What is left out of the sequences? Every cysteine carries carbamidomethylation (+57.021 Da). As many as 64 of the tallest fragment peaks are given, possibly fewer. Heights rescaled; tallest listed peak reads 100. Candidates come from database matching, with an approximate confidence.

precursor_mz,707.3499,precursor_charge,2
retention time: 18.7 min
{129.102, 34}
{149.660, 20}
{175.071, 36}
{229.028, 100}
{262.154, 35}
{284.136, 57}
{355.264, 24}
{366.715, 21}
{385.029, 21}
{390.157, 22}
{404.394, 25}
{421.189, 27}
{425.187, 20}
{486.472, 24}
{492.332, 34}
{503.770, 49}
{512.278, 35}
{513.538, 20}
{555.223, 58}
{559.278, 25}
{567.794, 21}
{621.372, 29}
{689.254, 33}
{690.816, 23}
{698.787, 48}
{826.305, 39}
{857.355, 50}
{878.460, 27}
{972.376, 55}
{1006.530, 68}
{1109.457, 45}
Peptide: KLIHEQEQQSSS, 99%
Bonds covered: 6 of 11
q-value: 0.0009
Protein: Protein S100-A16 (S100A16, Q96FQ6)
Protein's organism: Homo sapiens
Residues whose order the peaks leave open: K1-I3, Q6-E7
Marked peaks: y2-18 (175.071) | b3 (355.264) | y4-18 (390.157) | b4 (492.332) | b8(2+) (503.770) | b9-17(2+) (559.278) | b9(2+) (567.794) | b5 (621.372) | b7 (878.460) | b8 (1006.530)

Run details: Taxon: Homo sapiens. Sample details: material: frontal cortex; clinical group: Alzheimer's disease. The proteins had been digested by Lys-N. The peptide ions were fragmented by HCD; the mass spectrometer was Orbitrap Eclipse.